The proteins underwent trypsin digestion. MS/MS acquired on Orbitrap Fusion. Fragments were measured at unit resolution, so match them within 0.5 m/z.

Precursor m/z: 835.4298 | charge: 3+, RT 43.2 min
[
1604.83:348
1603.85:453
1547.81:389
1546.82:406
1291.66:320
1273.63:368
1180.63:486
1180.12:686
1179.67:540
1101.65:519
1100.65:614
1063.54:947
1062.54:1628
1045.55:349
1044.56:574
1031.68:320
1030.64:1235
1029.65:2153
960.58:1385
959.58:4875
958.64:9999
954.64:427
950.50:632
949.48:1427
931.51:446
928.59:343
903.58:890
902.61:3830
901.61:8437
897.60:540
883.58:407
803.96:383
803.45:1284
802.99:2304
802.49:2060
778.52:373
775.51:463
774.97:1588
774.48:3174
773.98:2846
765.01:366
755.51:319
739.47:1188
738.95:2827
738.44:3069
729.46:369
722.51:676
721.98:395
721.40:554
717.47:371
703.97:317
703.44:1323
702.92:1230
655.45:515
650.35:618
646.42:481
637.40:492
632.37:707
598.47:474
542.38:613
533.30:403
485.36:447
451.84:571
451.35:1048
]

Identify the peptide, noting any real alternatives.
EYEEVADIIGTALAAGPSADVTALK, 0.99

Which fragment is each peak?
- y10, 958.64
- y9, 901.61
- y10 isotope, 959.58
- y9 isotope, 902.61
- b14^2+, 738.44
- b15^2+, 773.98
- y11, 1029.65
- b16^2+, 802.49
- b9, 1062.54
- b8, 949.48
- y11 isotope, 1030.64
- b13^2+, 702.92
- y9^2+, 451.35
- b9 isotope, 1063.54
- b5-H2O, 632.37
- b8 isotope, 950.50
- b5, 650.35
- y12, 1100.65
- b9-H2O, 1044.56
- b6, 721.40
- b12-H2O^2+, 637.40
- y13-H2O^2+, 598.47
- b16, 1603.85
- b8-H2O, 931.51
- b15, 1546.82
- b4-H2O, 533.30
- y16^2+, 721.98
- b15 isotope, 1547.81
- y17^2+, 778.52
- y7, 717.47
- b14-H2O^2+, 729.46
- b12-H2O, 1273.63
- b15-H2O^2+, 765.01
- b9-H2O isotope, 1045.55
- b16 isotope, 1604.83
- b12, 1291.66

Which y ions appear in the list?
y7, y9, y10, y11, y12, y16 and y17.

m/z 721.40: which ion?
Ion b6 is the peak at m/z 721.40: the first 6 residues (EYEEVA), charge 1+.

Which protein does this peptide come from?
Serine hydroxymethyltransferase (glyA, B7GTL3, Bifidobacterium longum), residues 391 to 415.